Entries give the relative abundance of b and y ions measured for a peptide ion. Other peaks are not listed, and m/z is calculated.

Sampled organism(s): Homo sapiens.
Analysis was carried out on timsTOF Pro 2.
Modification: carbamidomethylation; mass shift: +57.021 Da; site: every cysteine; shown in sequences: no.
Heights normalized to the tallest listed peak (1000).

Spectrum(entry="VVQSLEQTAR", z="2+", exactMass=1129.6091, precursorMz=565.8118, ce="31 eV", mz=[327.203, 475.262, 604.305, 717.389, 804.421, 932.480, 1031.548], intensity=[538, 471, 412, 622, 1000, 697, 353], assignment=["b3", "y4", "y5", "y6", "y7", "y8", "y9"])

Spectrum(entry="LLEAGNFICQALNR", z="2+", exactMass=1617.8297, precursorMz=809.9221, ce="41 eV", mz=[227.175, 289.162, 356.218, 402.246, 427.255, 473.283, 484.277, 598.320, 601.342, 745.388, 761.372, 858.472, 874.456, 1018.503, 1021.525, 1135.568, 1146.561, 1192.589, 1217.598, 1263.626, 1392.669], intensity=[160, 395, 441, 1000, 449, 453, 562, 523, 484, 281, 723, 168, 445, 359, 359, 398, 105, 188, 398, 488, 35], assignment=["b2", "y2", "b3", "y3", "b4", "y4", "b5", "b6", "y5", "b7", "y6", "b8", "y7", "b9", "y8", "y9", "b10", "y10", "b11", "y11", "y12"])

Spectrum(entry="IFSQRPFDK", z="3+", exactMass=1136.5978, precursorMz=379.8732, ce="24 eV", mz=[409.208, 439.230, 506.261, 512.764, 662.362, 790.421, 877.453], intensity=[338, 836, 403, 1000, 448, 408, 254], assignment=["y3", "y7^2+", "y4", "y8^2+", "y5", "y6", "y7"])

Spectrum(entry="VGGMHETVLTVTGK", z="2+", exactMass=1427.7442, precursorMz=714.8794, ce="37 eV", mz=[482.218, 818.498, 924.461, 947.541, 1282.646], intensity=[1000, 956, 750, 691, 323], assignment=["b5", "y8", "b9", "y9", "b13"])

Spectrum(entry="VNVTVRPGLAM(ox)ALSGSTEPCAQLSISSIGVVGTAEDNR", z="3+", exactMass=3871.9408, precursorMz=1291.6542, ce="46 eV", mz=[533.231, 604.269, 705.316, 762.338, 900.470, 1017.496, 1064.530, 1185.101, 1217.612, 1554.253, 1569.842], intensity=[673, 847, 1000, 561, 867, 888, 337, 786, 449, 898, 92], assignment=["y4", "y5", "y6", "y7", "b18^2+", "y10", "b21^2+", "b23^2+", "y12", "y31^2+", "b16"])

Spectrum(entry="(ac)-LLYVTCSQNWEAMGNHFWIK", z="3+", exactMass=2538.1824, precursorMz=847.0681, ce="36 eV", mz=[552.276, 616.798, 1007.487, 1103.546, 1232.588, 1307.609, 1436.651], intensity=[962, 808, 279, 846, 1000, 596, 731], assignment=["y9^2+", "y10^2+", "b8", "y9", "y10", "b10", "b11"])

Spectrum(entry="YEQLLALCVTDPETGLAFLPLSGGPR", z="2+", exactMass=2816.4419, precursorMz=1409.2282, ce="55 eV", mz=[683.383, 831.461, 991.492, 1090.560, 1306.635], intensity=[506, 862, 425, 724, 1000], assignment=["y7", "b7", "b8", "b9", "b11"])